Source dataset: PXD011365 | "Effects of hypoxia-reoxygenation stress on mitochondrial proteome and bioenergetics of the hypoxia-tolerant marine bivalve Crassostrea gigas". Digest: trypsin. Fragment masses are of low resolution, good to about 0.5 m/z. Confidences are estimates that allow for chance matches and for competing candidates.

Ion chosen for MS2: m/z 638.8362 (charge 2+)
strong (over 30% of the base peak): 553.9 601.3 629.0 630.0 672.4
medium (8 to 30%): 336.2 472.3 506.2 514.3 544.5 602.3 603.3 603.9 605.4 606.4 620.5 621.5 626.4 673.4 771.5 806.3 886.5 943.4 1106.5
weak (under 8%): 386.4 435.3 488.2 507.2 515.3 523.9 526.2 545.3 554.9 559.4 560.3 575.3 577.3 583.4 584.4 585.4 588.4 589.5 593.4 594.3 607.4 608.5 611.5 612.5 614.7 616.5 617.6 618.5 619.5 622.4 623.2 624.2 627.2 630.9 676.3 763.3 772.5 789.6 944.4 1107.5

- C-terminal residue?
  K, lysine.

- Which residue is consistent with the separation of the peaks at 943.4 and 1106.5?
  Difference 163.1, in line with tyrosine (Y) (residue mass 163.1).

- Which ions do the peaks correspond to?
  y4: 514.3
y5 +S: 601.3
y6 +A: 672.4
y7 +V: 771.5
y7^2+: 386.4
y8 +D: 886.5
y9 +G: 943.4
y9^2+: 472.3
y10 +Y: 1106.5
y10^2+: 553.9
y11^2+ +V: 603.3
b5: 506.2
b6 +V: 605.4
b7 +A: 676.3
b8 +S: 763.3
y5-18: 583.4
b5-18: 488.2
a6: 577.3
parent-18^2+: 630.0
b5 iso1: 507.2
y4 iso1: 515.3
y5 iso1: 602.3
y6 iso1: 673.4
y7 iso1: 772.5
y9 iso1: 944.4
y10 iso1: 1107.5

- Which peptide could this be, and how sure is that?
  {"AVYGDVASPNRK": "99%"}